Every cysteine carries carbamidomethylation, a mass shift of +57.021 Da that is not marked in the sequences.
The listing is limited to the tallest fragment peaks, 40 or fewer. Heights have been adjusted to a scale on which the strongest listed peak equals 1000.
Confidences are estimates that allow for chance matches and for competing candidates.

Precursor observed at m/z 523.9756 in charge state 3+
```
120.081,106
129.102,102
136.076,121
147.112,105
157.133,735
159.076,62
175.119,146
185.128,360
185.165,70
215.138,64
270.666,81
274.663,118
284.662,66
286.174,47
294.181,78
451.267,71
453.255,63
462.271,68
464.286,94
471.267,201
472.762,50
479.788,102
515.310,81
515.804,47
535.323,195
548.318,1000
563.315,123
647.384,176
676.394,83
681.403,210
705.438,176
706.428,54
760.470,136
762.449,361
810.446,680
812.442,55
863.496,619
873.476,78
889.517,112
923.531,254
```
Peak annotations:
175.119,y1 +R
451.267,y3 +YL
548.318,y4 +P
274.663,y4++
647.384,y5 +V
760.470,y6 +I
889.517,y7 +E
471.267,b4
284.662,b5++ +P
681.403,b6 +L
810.446,b7 +E
923.531,b8 +I
462.271,b8++
453.255,b4-H2O
136.076,Imm-Y
Best match: RLNSPLEIVPYLR (0.99)
Elemental formula: C72H120N20O19
Explained intensity: 47%
Backbone bonds with an ion: 8 of 12
Order not fixed by the main ion series: R1-S4, Y11-L12

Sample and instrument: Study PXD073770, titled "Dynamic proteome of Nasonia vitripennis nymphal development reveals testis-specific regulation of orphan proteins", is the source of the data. The sample material stems from Nasonia vitripennis. The protein sample was treated with trypsin for digestion. The peptides were measured on Q Exactive HF.